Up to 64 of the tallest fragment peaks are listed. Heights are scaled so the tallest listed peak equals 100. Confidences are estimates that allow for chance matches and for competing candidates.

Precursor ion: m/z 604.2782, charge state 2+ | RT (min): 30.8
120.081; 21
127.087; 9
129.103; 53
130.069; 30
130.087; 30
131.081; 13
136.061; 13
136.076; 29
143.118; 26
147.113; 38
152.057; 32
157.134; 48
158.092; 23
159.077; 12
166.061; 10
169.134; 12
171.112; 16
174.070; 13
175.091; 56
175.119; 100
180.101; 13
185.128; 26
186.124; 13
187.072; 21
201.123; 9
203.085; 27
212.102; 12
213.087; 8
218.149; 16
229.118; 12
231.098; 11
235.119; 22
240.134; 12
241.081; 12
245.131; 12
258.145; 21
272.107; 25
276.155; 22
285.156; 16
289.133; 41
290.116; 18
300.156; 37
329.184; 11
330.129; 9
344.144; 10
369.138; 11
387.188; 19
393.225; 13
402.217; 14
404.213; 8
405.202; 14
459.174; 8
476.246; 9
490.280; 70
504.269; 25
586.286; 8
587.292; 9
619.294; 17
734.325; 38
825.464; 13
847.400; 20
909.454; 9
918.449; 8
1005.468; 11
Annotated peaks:
y1-H2O: 129.103
y1-NH3: 130.087
y1: 147.113
a2: 175.091
b2: 203.085
y2-H2O: 258.145
b3-H2O: 272.107
y2: 276.155
b3: 290.116
internal ALN(deam): 300.156
internal N(deam)DV: 330.129
internal LN(deam)D: 344.144
y3-H2O: 387.188
y3: 405.202
internal N(deam)DVE: 459.174
y4: 504.269
y5: 619.294
y6: 734.325
y7: 847.400
y8: 918.449
y9: 1005.468
Leading candidate: MASALN(deam)DVEEK
How sure: 0.99
Modifications: deamidation on N6 | Share of listed intensity explained: 38% | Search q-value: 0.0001 | Taxon: Proteus mirabilis | Neutral mass: 1206.542 Da

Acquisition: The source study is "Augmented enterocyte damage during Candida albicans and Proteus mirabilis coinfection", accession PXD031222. Organisms in this study: Candida albicans and Proteus mirabilis HI4320. Sample details: strain: HI4320; medium: KBM cell culture medium; treatment: none (unconditioned medium); time: 5 h. Proteolytic enzyme: trypsin. Mass spectrometer: Q Exactive HF.